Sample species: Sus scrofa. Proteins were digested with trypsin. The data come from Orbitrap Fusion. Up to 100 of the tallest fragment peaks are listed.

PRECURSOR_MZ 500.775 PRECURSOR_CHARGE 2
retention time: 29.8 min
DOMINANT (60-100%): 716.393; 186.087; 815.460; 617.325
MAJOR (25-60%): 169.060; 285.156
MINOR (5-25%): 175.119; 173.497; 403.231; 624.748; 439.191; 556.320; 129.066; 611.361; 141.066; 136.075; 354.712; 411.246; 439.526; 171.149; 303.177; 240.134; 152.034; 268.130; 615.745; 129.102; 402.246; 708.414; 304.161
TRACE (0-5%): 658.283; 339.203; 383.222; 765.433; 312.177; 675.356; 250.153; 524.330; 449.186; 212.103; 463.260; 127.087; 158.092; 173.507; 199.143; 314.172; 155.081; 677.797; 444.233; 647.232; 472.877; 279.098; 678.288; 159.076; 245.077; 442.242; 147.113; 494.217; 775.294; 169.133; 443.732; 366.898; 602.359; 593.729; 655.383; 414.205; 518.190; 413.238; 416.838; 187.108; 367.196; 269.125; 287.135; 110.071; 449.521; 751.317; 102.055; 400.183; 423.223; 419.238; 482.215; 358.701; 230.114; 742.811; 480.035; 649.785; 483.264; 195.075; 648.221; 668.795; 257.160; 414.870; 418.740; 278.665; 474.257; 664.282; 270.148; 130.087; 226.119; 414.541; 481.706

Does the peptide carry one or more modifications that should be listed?
Negative.

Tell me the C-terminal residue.
R (arginine).

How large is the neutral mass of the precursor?
999.535 Da, the result of (m/z minus 1.00728) times 2.

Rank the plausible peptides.
  GQVVDVVER (very strong, 99%)

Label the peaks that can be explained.
102.06 immonium E | 158.09 a2 | 169.06 b2-NH3 | 171.15 internal VV-CO | 175.12 y1 | 186.09 b2 | 199.14 internal VV | 257.16 a3 | 268.13 b3-NH3 | 285.16 b3 | 287.14 y2-NH3 | 304.16 y2 | 314.17 internal VVD | 358.70 y6++ | 367.20 b4-NH3 | 403.23 y3 | 413.24 internal VVDV | 463.26 y8-H2O++ | 617.33 y5 | 716.39 y6 | 815.46 y7

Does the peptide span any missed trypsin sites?
The peptide contains none.

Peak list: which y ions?
y1, y2, y3, y5, y6 and y7.